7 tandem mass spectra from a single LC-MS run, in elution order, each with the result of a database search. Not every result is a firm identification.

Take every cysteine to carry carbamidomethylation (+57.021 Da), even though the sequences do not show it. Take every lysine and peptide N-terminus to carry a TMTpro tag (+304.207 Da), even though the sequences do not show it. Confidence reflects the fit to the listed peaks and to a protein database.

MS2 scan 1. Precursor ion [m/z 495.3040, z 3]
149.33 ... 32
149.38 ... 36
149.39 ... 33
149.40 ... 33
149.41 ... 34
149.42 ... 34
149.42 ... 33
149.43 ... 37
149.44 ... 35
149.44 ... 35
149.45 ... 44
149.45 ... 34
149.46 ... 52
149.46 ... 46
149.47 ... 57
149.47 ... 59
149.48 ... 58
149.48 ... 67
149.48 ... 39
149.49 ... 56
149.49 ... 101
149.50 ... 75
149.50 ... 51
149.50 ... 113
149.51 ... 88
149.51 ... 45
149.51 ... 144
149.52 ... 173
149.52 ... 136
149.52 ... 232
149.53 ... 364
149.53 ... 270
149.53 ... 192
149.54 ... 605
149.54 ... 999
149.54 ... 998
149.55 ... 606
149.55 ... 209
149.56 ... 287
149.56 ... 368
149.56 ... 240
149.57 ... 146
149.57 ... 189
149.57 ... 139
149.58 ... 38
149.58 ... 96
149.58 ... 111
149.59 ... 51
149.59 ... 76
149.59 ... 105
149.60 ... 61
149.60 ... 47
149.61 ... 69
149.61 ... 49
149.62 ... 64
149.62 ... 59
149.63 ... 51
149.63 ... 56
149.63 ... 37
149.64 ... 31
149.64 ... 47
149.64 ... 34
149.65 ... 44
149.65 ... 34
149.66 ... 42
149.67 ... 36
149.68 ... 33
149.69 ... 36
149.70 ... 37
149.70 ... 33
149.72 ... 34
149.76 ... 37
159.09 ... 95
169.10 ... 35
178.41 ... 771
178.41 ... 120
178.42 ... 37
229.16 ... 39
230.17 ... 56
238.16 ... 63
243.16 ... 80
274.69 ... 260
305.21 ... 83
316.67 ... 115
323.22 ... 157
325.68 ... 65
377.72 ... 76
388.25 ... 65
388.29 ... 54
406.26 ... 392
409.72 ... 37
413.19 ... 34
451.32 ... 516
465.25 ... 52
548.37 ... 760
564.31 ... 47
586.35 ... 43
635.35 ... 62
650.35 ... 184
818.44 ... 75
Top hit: TPM[Oxidation]VSVPK selected as M+1 [80%]
Fragment matches: 274.69 y(2)++; 305.21 tag ion; 406.26 b(1)+; 451.32 y(1)+; 548.37 y(2)+; 586.35 b(3)-CH4SO+; 650.35 b(3)+; 818.44 b(5)-H2O+

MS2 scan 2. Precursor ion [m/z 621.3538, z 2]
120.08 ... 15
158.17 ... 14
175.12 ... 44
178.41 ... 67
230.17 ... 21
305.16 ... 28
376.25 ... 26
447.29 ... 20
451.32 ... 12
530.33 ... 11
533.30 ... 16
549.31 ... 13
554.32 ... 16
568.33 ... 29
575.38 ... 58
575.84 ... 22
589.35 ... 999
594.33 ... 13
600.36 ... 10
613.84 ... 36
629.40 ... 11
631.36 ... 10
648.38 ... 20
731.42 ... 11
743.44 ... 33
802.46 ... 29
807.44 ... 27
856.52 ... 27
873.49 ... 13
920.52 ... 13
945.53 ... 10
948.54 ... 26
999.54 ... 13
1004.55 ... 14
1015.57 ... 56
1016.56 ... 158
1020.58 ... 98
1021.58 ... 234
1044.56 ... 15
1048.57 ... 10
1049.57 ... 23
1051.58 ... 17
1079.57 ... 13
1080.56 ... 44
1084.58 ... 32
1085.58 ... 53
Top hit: AAM[Oxidation]VGGLFR [90%]
Fragment matches: 120.08 imm(F); 175.12 y(1)+; 305.16 y(2)-NH3+; 376.25 b(1)+; 447.29 b(2)+; 530.33 b(3)-CH4SO+; 549.31 y(5)+; 589.35 p-CH4SO++; 594.33 b(3)+; 629.40 b(4)-CH4SO+; 631.36 y(6)-NH3+; 648.38 y(6)+; 731.42 y(7)-CH4SO+; 743.44 b(6)-CH4SO+; 802.46 y(8)-CH4SO+; 807.44 b(6)+; 856.52 b(7)-CH4SO+; 920.52 b(7)+; 1049.57 b(8)-H2O+

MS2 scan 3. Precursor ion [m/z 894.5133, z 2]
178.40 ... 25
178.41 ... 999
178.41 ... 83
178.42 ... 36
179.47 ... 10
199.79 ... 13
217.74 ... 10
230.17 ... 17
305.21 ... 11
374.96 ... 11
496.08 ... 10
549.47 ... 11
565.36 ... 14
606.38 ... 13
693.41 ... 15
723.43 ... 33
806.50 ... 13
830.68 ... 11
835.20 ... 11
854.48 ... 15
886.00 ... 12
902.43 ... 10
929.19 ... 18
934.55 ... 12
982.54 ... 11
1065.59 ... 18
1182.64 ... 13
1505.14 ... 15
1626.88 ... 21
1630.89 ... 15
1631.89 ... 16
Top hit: STISLQMGTNK [90%]
Fragment matches: 305.21 tag ion; 565.36 y(2)+; 606.38 b(3)+; 693.41 b(4)+; 723.43 y(4)+; 806.50 b(5)+; 854.48 y(5)+; 886.00 p-NH3++; 934.55 b(6)+; 982.54 y(6)+; 1065.59 b(7)+; 1182.64 y(8)+

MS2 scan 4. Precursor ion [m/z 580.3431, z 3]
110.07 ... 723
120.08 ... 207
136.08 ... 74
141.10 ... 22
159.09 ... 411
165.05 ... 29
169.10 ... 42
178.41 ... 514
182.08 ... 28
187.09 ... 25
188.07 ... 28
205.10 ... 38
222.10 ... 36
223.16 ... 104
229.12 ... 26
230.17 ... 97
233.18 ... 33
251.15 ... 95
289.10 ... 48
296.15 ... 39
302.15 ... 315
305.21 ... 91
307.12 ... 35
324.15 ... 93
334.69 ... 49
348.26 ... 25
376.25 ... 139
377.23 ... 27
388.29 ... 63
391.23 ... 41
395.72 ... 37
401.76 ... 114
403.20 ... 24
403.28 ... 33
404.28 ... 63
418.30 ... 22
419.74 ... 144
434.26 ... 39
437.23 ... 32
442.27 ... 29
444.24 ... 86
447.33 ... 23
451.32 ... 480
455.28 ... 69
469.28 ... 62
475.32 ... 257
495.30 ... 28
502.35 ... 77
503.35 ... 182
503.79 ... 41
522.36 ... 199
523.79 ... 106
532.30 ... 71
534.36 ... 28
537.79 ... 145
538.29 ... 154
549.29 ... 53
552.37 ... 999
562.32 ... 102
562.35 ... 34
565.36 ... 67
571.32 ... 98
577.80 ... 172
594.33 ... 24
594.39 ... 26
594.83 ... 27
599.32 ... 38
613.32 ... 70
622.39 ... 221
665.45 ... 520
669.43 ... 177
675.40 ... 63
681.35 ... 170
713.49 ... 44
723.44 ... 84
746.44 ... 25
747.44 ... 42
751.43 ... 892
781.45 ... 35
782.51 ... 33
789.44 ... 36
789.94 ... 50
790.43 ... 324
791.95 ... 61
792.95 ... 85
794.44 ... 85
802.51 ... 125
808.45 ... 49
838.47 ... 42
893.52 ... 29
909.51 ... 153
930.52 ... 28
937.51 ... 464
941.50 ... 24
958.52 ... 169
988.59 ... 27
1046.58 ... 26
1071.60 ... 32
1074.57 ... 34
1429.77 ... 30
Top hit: AVFEWHITK [99%]
Fragment matches: 110.07 imm(H); 120.08 imm(F); 159.09 imm(W); 223.16 int HI-CO; 251.15 int HI; 296.15 int WH-CO; 305.21 tag ion; 324.15 int WH; 348.26 a(1)+; 376.25 b(1)+; 401.76 y(4)++; 437.23 int WHI; 447.33 a(2)+; 451.32 y(1)+; 475.32 b(2)+; 534.36 y(2)-H2O+; 537.79 b(6)++; 538.29 b(6)++ 13C; 552.37 y(2)+; 594.33 b(7)++; 594.39 a(3)+; 594.83 b(7)++ 13C; 622.39 b(3)+; 665.45 y(3)+; 723.44 a(4)+; 751.43 b(4)+; 802.51 y(4)+; 909.51 a(5)+; 937.51 b(5)+; 988.59 y(5)+; 1046.58 a(6)+; 1074.57 b(6)+

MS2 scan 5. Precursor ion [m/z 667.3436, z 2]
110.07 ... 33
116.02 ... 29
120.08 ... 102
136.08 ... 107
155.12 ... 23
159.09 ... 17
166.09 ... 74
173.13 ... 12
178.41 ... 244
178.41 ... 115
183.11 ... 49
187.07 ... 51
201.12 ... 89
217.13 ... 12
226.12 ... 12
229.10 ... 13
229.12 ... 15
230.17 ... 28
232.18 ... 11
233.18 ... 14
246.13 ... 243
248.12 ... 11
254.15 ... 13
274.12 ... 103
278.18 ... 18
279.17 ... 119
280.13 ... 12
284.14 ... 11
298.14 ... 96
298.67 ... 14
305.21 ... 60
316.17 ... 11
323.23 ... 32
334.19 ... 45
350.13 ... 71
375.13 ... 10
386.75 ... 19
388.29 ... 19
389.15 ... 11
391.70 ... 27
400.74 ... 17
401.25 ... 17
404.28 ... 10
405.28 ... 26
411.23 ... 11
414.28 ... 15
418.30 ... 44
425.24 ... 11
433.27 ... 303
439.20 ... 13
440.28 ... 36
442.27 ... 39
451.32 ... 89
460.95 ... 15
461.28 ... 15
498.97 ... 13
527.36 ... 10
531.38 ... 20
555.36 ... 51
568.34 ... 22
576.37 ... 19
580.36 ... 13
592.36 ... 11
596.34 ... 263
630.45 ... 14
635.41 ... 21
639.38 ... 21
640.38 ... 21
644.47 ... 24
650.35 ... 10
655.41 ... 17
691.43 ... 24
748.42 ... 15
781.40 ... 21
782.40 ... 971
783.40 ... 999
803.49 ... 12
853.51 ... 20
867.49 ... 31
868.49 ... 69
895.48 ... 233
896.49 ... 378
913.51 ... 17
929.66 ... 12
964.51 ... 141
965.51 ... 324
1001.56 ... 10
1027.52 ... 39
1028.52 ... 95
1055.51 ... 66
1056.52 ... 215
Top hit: QYADICLF [99%]
Fragment matches: 120.08 imm(F); 136.08 imm(Y); 166.09 y(1)+; 279.17 y(2)+; 305.21 tag ion; 350.13 int YAD; 389.15 int DIC; 405.28 a(1)+; 433.27 b(1)+; 439.20 y(3)+; 568.34 a(2)+; 596.34 b(2)+; 639.38 a(3)+; 650.35 b(3)-NH3+; 782.40 b(4)+; 867.49 a(5)+; 895.48 b(5)+; 1027.52 a(6)+; 1055.51 b(6)+

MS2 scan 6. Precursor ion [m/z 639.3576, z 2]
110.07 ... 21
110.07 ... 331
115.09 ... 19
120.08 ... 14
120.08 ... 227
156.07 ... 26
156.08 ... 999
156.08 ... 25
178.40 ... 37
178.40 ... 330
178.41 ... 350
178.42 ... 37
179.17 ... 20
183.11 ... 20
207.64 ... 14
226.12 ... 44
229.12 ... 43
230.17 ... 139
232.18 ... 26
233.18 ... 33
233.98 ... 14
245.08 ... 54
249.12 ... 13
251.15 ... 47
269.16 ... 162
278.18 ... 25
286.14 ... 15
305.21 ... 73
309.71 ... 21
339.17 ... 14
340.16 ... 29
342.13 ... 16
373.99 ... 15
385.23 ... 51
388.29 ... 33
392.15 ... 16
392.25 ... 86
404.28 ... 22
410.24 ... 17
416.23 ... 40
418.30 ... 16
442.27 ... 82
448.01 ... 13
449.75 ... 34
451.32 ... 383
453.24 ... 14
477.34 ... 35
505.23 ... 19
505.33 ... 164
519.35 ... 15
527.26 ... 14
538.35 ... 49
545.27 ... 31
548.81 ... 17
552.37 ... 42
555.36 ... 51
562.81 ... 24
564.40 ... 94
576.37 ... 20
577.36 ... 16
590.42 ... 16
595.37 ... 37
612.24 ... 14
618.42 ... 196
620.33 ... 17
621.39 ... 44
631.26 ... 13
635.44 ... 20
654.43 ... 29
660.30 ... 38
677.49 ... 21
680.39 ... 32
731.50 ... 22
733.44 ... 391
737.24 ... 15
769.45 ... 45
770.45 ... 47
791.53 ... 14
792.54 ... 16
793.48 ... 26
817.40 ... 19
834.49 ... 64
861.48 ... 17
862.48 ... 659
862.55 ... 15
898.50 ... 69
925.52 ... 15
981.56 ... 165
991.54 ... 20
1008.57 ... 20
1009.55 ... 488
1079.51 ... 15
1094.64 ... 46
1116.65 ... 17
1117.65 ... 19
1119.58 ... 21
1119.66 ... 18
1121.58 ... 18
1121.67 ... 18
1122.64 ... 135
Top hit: SIIDEFLH [99%]
Fragment matches: 110.07 imm(H); 120.08 imm(F); 156.08 y(1)+; 229.12 int ID; 245.08 int DE; 251.15 y(2)-H2O+; 269.16 y(2)+; 305.21 tag ion; 392.15 int DEF; 392.25 b(1)+; 416.23 y(3)+; 477.34 a(2)+; 505.23 int IDEF; 505.33 b(2)+; 527.26 y(4)-H2O+; 545.27 y(4)+; 590.42 a(3)+; 618.42 b(3)+; 660.30 y(5)+; 733.44 b(4)+; 834.49 a(5)+; 862.48 b(5)+; 981.56 a(6)+; 991.54 b(6)-H2O+; 1009.55 b(6)+; 1094.64 a(7)+; 1122.64 b(7)+

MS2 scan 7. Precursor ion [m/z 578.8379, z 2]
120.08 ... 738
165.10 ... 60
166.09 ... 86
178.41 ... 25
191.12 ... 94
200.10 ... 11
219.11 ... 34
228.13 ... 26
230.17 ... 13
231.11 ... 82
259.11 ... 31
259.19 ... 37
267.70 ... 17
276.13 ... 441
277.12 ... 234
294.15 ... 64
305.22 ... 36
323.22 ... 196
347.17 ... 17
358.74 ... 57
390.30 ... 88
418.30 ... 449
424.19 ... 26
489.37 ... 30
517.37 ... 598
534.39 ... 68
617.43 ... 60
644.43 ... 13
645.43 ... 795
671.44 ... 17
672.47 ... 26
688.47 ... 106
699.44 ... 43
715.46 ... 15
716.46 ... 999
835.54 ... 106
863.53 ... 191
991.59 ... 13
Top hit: LVQAFQF [99%]
Fragment matches: 120.08 imm(F); 166.09 y(1)+; 191.12 int AF-CO; 200.10 int QA; 219.11 int AF; 228.13 int VQ; 276.13 y(2)-H2O+; 277.12 y(2)-NH3+; 294.15 y(2)+; 305.22 tag ion; 347.17 int QAF; 390.30 a(1)+; 418.30 b(1)+; 424.19 y(3)-NH3+; 489.37 a(2)+; 517.37 b(2)+; 617.43 a(3)+; 645.43 b(3)+; 688.47 a(4)+; 699.44 b(4)-NH3+; 716.46 b(4)+; 835.54 a(5)+; 863.53 b(5)+; 991.59 b(6)+

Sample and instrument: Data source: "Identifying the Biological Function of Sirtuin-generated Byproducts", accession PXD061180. The sample under study is from Homo sapiens. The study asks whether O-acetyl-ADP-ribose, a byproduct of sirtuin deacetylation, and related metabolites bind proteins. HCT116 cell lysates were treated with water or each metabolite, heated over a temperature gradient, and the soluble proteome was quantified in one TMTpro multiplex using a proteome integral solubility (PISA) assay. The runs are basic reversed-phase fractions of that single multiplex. Peptides were produced with trypsin as the protease. The spectra come from Orbitrap Fusion Lumos, and fragmentation was by HCD.